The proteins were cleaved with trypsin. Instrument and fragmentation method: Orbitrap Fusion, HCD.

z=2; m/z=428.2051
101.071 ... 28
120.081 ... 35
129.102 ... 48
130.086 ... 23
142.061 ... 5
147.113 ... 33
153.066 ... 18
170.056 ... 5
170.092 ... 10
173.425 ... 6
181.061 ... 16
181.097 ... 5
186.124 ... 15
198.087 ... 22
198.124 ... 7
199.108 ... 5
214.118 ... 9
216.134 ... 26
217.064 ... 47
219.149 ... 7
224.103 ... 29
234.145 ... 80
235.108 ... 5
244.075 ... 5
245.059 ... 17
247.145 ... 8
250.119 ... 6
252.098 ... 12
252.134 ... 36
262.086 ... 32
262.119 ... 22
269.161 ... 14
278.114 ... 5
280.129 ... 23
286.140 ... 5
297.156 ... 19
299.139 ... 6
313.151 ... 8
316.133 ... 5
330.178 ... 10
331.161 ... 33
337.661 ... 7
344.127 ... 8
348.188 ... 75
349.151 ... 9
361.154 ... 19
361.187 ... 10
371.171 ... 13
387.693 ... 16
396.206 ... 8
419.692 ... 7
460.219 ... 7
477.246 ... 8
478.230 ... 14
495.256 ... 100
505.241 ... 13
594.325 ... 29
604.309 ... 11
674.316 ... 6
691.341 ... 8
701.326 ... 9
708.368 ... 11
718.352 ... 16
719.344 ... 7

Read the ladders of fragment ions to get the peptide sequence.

The 2+ precursor at m/z 428.2051 corresponds to a neutral mass of 854.396 Da.

y-ion ladder, read starting at the C-terminus, from H2O plus a proton (19.018):
y1 147.113: +128.095 = K
y2 234.145: +87.032 = S
y3 348.188: +114.043 = N
y4 495.256: +147.068 = F
y5 594.325: +99.069 = V
y6 708.368: +114.043 = N
Delta (MH+ - last y): 147.03 = M(+15.99)

The b series is read from the N-terminus and starts from a proton (1.007):
b2 262.086: +261.079 = maybe M(+15.99) + N; order not shown
b3 361.154: +99.068 = V

The peptide matched here is M[+15.9949]NVFNSK; its mass is calculated as 854.396 Da.

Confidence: very strong, 99%
Peaks accounted for: immonium F at 120.081, y1-H2O at 129.102, y1-NH3 at 130.086, y1 at 147.113, int(NV-CO) at 186.124, b2-CH4SO at 198.087, int(NV) at 214.118, y2-H2O at 216.134, int(VF-CO) at 219.149, y2 at 234.145, b2-H2O at 244.075, b2-NH3 at 245.059, int(VF) at 247.145, b2 at 262.086, int(FN) at 262.119, b3-CH4SO at 297.156, y3-H2O at 330.178, y3-NH3 at 331.161, b3-NH3 at 344.127, y3 at 348.188, int(FNS) at 349.151, b3 at 361.154, int(NVF) at 361.187, precursor-CH4SO++ at 396.206, precursor-NH3++ at 419.692, y4-H2O at 477.246, y4-NH3 at 478.230, y4 at 495.256, y5 at 594.325, y6-NH3 at 691.341, y6 at 708.368